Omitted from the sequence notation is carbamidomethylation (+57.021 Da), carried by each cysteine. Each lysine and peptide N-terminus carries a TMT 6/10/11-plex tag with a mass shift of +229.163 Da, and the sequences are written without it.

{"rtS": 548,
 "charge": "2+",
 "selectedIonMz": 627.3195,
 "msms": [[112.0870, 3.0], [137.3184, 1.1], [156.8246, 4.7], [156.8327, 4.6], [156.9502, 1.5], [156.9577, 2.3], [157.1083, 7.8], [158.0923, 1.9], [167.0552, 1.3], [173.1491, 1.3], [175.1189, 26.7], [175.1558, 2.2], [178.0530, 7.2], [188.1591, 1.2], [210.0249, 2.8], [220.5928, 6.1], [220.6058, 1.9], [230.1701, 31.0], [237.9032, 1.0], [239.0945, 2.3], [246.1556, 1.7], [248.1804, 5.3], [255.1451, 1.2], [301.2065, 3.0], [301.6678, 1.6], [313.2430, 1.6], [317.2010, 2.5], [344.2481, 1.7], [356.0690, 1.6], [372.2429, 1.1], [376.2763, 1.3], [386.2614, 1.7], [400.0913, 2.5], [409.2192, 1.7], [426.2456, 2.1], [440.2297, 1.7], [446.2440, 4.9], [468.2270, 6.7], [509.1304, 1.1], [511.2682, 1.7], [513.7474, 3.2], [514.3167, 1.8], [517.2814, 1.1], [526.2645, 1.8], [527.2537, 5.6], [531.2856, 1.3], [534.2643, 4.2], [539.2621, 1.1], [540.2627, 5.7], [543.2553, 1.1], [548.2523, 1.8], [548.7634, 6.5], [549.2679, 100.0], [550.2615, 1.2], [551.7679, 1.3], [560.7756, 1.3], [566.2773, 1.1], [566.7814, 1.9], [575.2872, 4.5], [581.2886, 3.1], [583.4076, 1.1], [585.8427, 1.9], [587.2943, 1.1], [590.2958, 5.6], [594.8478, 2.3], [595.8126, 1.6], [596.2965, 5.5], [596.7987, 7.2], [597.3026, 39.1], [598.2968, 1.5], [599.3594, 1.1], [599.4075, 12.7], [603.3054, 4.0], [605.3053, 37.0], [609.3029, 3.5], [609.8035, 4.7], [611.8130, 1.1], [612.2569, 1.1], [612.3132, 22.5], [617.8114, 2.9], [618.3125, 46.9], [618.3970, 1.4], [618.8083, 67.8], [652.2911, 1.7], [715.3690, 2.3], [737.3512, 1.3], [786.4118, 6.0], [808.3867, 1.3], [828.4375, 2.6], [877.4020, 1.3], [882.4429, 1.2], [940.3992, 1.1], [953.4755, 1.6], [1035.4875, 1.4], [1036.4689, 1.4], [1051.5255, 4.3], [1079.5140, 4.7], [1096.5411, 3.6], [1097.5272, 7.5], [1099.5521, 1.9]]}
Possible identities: {"SEAPSPTSAR, carrying a sodium ion in place of a proton (+21.982 Da) at an undetermined site": 0.90}
Protein: Molybdenum-pterin-binding protein (DQK91_11315, A0A6P1ZGM8)
Annotated peaks: prec-NH3²⁺ (618.8083) | y(6) (618.3125) | tag ion (230.1701) | y(1) (175.1189) | y(1)-H2O (157.1083) | b(2) (468.2270) | y(8) (786.4118) | b(9) (1079.5140) | a(9) (1051.5255) | immonium R-NH3 (112.0870) | b(1) (317.2010) | y(7) (715.3690) | y(1)-NH3 (158.0923) | a(2) (440.2297) | y(2) (246.1556) | a(3) (511.2682) | y(5) (531.2856) | b(3) (539.2621)

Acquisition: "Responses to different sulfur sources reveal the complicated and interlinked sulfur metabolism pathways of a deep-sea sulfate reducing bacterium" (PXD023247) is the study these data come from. Organism(s): Oceanidesulfovibrio marinus. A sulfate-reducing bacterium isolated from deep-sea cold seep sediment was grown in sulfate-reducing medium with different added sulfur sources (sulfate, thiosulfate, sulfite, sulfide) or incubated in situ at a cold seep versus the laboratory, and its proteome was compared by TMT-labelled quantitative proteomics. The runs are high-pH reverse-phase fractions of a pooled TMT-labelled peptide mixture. Conditions of this sample: run type: fraction series; strain: CS1; material: cells. Digestion protease: trypsin. The spectra come from Q Exactive Plus, and fragmentation was by HCD.